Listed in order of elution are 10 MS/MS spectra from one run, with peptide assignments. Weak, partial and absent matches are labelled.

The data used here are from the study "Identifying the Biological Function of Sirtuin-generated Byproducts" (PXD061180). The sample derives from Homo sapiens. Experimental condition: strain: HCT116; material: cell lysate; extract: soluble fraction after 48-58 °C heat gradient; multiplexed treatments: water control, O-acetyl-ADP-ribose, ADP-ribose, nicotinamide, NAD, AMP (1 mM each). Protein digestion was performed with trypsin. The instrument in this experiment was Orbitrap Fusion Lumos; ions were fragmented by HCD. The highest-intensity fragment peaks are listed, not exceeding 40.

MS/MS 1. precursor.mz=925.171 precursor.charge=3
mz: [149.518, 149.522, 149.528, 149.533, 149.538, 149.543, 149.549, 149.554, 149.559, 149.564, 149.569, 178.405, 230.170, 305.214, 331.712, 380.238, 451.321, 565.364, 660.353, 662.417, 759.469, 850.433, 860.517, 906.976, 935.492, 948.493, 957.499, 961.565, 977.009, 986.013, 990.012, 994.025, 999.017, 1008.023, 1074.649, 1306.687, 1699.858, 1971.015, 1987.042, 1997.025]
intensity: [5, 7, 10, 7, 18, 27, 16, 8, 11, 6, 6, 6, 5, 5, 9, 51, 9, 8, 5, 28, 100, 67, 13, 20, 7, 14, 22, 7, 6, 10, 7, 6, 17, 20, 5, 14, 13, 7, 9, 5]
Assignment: (+304.21)-PEEGRPVVSGTGNDITTPPNK(+304.21)
Match confidence: very likely
Chemical formula: C107[13C]14H199N29[15N]4O40
Protein's organism: Homo sapiens
Order taken from the database: P1-E3, G4-D14
Peak annotations:
ion	m/z
intact tag	305.214
y3^2	331.712
y4^2	380.238
y1	451.321
y2	565.364
b3	660.353
y3	662.417
y4	759.469
b14^2	850.433
y5	860.517
b15^2	906.976
b16-18^2	948.493
b16^2	957.499
y6	961.565
b17-18^2	999.017
b17^2	1008.023
y7	1074.649
b14	1699.858
b17-18	1997.025

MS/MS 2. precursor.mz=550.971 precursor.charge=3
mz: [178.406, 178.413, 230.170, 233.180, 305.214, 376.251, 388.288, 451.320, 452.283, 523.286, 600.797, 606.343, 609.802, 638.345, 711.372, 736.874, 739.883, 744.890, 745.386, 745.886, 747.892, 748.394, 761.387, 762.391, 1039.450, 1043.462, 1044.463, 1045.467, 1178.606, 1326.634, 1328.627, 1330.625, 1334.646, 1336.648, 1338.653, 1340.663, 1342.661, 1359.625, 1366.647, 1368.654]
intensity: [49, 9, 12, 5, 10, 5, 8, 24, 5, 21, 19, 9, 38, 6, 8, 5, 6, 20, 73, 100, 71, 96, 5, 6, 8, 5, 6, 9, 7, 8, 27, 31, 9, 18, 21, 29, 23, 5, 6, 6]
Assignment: unidentified

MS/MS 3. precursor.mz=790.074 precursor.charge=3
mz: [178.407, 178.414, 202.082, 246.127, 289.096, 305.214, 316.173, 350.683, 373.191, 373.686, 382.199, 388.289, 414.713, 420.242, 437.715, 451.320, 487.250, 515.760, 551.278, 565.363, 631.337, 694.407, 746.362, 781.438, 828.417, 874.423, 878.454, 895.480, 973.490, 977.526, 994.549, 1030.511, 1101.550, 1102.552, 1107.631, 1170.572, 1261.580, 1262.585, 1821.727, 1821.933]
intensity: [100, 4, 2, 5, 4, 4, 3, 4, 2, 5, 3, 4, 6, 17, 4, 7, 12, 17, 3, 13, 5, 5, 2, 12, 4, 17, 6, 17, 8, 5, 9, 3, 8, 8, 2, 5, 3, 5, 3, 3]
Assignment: (+304.21)-DPNS(+27.99)QVGAC(+57.02)IVNSENK(+304.21)
Match confidence: very likely
Chemical formula: C86[13C]14H164N24[15N]4O35S
Protein's organism: Homo sapiens
Order taken from the database: P2-N3
Peak annotations:
ion	m/z
internal GAC(+57.02)	289.096
intact tag	305.214
internal C(+57.02)IV	373.191
b1	420.242
y1	451.320
y2	565.363
b3	631.337
y3	694.407
b4	746.362
y4	781.438
b5	874.423
y5-17	878.454
y5	895.480
b6	973.490
y6-17	977.526
y6	994.549
b7	1030.511
b8	1101.550
b8 iso1	1102.552
y7	1107.631
b9	1261.580
b9 iso1	1262.585

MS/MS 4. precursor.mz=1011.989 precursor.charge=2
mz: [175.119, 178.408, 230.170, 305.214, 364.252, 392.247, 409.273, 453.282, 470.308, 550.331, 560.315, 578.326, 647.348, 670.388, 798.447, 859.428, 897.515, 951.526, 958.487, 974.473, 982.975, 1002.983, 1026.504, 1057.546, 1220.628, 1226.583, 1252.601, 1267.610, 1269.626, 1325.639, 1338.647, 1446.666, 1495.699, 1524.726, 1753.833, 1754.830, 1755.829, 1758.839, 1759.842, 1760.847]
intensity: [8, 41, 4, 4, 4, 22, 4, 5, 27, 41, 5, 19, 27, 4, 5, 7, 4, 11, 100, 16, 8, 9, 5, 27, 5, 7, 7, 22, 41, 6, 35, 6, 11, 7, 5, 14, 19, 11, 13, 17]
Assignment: (+304.21)-SW(+15.99)C(+57.02)PDC(+57.02)VQAEPVVR
Match confidence: toss-up
Other possibilities: (+304.21)-SWC(+57.02)P(+15.99)DC(+57.02)VQAEPVVR - long shot
The peaks do not settle the modification site.
Peak annotations (best match):
ion	m/z
y1	175.119
intact tag	305.214
a1	364.252
b1	392.247
y4-17	453.282
y4	470.308
y6	670.388
y7	798.447
y8	897.515
prec-18^2	1002.983
y9	1057.546
y11-17	1252.601
y11	1269.626

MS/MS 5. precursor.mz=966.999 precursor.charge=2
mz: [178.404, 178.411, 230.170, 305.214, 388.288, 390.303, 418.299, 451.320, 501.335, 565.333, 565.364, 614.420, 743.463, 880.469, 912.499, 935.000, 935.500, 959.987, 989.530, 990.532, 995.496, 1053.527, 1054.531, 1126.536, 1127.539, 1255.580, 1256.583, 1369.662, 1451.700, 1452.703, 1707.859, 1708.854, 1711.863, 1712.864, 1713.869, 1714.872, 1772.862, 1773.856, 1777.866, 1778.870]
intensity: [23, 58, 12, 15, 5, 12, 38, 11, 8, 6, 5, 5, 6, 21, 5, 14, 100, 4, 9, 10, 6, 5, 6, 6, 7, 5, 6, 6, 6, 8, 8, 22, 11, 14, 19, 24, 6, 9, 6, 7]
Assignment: (+304.21)-LM(+15.99)IEMDGT(+27.99)ENK(+304.21)
Match confidence: very likely
Chemical formula: C69[13C]14H139N15[15N]4O28S2
Protein's organism: Homo sapiens
Order taken from the database: G7-E9
Peak annotations:
ion	m/z
intact tag	305.214
a1	390.303
b1	418.299
y1	451.320
b2-64	501.335
b2	565.333
y2	565.364
b3-64	614.420
b4-64	743.463
y5	880.469
prec-64^2	935.000
b6-64	989.530
b6-64 iso1	990.532
y6	995.496
b6	1053.527
b6 iso1	1054.531
y7	1126.536
y7 iso1	1127.539
y8	1255.580
y8 iso1	1256.583
y10-64	1451.700
y10-64 iso1	1452.703

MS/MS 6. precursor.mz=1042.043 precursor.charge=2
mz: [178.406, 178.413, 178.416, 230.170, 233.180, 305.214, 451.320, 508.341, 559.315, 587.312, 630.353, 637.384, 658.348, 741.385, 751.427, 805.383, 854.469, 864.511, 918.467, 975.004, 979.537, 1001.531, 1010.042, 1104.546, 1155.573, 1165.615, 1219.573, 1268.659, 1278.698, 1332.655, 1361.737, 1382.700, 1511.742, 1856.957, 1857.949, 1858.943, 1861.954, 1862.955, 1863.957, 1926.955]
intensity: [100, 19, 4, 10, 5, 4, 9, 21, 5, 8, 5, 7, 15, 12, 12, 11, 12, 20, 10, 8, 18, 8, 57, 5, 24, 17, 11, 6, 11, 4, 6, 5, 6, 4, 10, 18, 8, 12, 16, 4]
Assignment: (+304.21)-D(-18.01)GQAM(+15.99)LWDLNEGK(+304.21)
Match confidence: very likely
Chemical formula: C79[13C]14H145N19[15N]4O28S
Protein's organism: Homo sapiens
Order taken from the database: D1-Q3
Peak annotations:
ion	m/z
intact tag	305.214
y1	451.320
y2	508.341
a3	559.315
b3	587.312
a4	630.353
y3	637.384
b4	658.348
b5-64	741.385
y4	751.427
b5	805.383
b6-64	854.469
y5	864.511
b6	918.467
y6	979.537
prec-64^2	1010.042
b7	1104.546
b8-64	1155.573
y7	1165.615
b8	1219.573
b9-64	1268.659
y8	1278.698
b9	1332.655
y9-64	1361.737
b10-64	1382.700
b11-64	1511.742

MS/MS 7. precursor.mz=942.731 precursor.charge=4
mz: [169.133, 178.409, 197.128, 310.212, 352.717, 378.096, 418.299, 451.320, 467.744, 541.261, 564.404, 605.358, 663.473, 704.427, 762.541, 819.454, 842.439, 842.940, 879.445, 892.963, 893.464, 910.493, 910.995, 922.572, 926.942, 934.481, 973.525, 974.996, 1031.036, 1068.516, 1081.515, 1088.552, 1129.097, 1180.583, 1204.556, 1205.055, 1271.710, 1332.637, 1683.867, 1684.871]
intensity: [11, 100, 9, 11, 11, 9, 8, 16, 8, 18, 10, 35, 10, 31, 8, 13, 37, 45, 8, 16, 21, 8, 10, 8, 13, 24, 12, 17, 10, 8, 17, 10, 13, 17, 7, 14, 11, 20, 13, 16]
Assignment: (+304.21)-SNVVDDM(+15.99)VQSNPVLYTPGEEPDHC(+57.02)VVIK(+304.21) with an M+2 precursor
Match confidence: near certain
Chemical formula: C151[13C]14H263N37[15N]4O54S2
Protein's organism: Homo sapiens
Order taken from the database: S1-V3, Q9-N11, P12-V13, L14-Y15, P17-E20, P21-H23
Peak annotations:
ion	m/z
internal PV-28	169.133
internal PV	197.128
internal PVL	310.212
internal DDM(+15.99)	378.096
y1	451.320
y2	564.404
b3	605.358
y3	663.473
b4	704.427
y4	762.541
b5	819.454
y12^2	842.439
y12^2 iso1	842.940
y13^2	892.963
y13^2 iso1	893.464
y5	922.572
b6	934.481
y15^2	1031.036
b7	1081.515
y17^2	1129.097
b8	1180.583
y8	1271.710
y12	1683.867
y12 iso1	1684.871

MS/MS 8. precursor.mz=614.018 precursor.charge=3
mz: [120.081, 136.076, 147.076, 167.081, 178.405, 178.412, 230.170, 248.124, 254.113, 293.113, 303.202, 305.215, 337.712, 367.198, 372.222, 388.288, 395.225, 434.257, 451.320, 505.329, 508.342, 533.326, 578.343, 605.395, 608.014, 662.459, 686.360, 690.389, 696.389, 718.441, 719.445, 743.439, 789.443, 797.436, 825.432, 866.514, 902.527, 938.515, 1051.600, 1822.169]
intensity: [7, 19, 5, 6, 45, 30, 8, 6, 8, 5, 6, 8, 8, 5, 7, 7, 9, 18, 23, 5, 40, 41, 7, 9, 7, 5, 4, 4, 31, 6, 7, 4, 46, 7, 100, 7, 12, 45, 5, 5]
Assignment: (+304.21)-EVYELLDS(-18.01)PGK(+304.21)
Match confidence: likely
Other possibilities: (+304.21)-EVYELLD(-18.01)SPGK(+304.21) - long shot
The peaks do not settle the modification site.
Protein's organism: Homo sapiens
Peak annotations (best match):
ion	m/z
Y immonium	136.076
internal S(-18.01)P	167.081
internal YE	293.113
y3^2	303.202
intact tag	305.215
y4^2	337.712
y5^2	395.225
b1	434.257
y1	451.320
a2	505.329
y2	508.342
b2	533.326
y3	605.395
prec-18^3	608.014
b3	696.389
y5	789.443
a4	797.436
b4	825.432
y6	902.527
b5	938.515
b6	1051.600

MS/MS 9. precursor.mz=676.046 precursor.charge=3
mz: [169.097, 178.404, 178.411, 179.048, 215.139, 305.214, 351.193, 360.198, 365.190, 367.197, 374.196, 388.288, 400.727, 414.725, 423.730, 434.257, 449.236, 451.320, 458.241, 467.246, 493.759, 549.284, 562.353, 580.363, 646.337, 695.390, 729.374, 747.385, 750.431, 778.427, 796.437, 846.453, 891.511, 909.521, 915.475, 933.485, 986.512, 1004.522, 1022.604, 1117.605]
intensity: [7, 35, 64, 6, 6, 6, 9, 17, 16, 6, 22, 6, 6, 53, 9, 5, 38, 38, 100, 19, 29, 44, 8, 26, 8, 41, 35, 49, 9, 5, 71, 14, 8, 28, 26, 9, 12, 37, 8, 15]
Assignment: (+304.21)-EDPTVSALLTS(+27.99)EK(+304.21)
Match confidence: very likely
Chemical formula: C76[13C]14H150N16[15N]4O31
Protein's organism: Homo sapiens
Order taken from the database: none
Peak annotations:
ion	m/z
internal LT	215.139
intact tag	305.214
b1	434.257
y1	451.320
b2	549.284
y2-18	562.353
y2	580.363
b3	646.337
y3	695.390
b4-18	729.374
b4	747.385
y4-18	778.427
y4	796.437
b5	846.453
y5-18	891.511
y5	909.521
b6-18	915.475
b6	933.485
b7-18	986.512
b7	1004.522
y6	1022.604
b8	1117.605

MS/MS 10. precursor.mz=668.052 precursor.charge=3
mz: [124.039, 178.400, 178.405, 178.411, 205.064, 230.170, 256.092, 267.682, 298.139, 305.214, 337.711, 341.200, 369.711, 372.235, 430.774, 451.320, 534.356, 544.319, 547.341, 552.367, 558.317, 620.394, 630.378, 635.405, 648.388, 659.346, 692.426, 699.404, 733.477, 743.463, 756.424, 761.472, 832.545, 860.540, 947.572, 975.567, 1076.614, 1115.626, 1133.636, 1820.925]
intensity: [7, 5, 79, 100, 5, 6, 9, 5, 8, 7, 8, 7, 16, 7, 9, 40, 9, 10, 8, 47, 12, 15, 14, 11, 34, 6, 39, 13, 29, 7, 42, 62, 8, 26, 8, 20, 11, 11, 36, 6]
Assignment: (+304.21)-T(+27.99)LTIVDTGIGM(+15.99)TK(+304.21)
Match confidence: toss-up
Other possibilities: (+304.21)-T(+27.99)LTLVDTGIGM(+15.99)TK(+304.21) - toss-up
These differ only by I and L, which have the same mass.
Peak annotations (best match):
ion	m/z
internal GM(+15.99)	205.064
y2-18^2	267.682
intact tag	305.214
y3-18^2	341.200
y4-18^2	369.711
y1	451.320
y2-18	534.356
b2	547.341
y2	552.367
a3	620.394
b3-18	630.378
y3-64	635.405
b3	648.388
y4-64	692.426
y3	699.404
a4	733.477
b4-18	743.463
y4	756.424
b4	761.472
a5	832.545
b5	860.540
a6	947.572
b6	975.567
b7	1076.614
b8-18	1115.626
b8	1133.636